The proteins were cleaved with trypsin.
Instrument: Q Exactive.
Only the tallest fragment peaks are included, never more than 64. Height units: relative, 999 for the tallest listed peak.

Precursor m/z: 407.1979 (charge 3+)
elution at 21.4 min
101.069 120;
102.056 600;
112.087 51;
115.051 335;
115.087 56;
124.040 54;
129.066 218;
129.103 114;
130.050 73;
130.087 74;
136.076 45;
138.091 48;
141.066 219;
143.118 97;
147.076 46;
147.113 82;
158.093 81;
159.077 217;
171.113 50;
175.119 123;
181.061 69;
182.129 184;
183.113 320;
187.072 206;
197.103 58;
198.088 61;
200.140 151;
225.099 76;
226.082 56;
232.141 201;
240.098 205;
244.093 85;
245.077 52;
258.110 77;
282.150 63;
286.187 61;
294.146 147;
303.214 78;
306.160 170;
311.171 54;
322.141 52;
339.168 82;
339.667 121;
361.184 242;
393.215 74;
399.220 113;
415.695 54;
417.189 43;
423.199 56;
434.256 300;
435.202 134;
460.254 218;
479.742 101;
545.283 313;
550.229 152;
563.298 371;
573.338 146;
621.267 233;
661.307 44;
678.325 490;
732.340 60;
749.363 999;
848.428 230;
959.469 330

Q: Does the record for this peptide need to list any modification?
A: No, none.

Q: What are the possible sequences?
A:
- GGEQVADEMRK, 99%

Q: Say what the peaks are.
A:
102.06 → immonium E
112.09 → immonium R-NH3
115.05 → b2
129.10 → y1-H2O
130.09 → y1-NH3
143.12 → internal-VA-CO
147.11 → y1
159.08 → internal-GE-CO
171.11 → internal-VA
187.07 → internal-GE
226.08 → b3-H2O
240.10 → internal-EQ-H2O
244.09 → b3
245.08 → internal-DE
258.11 → internal-EQ
282.15 → y4 2+
286.19 → y2-NH3
303.21 → y2
339.67 → y5 2+
417.19 → internal-EMR
434.26 → y3
479.74 → y8-H2O 2+
545.28 → y4-H2O
563.30 → y4
678.33 → y5
732.34 → y6-NH3
749.36 → y6
848.43 → y7
959.47 → y8-NH3

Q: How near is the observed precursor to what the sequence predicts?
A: Error +4.6 ppm vs. calculated m/z 407.1960.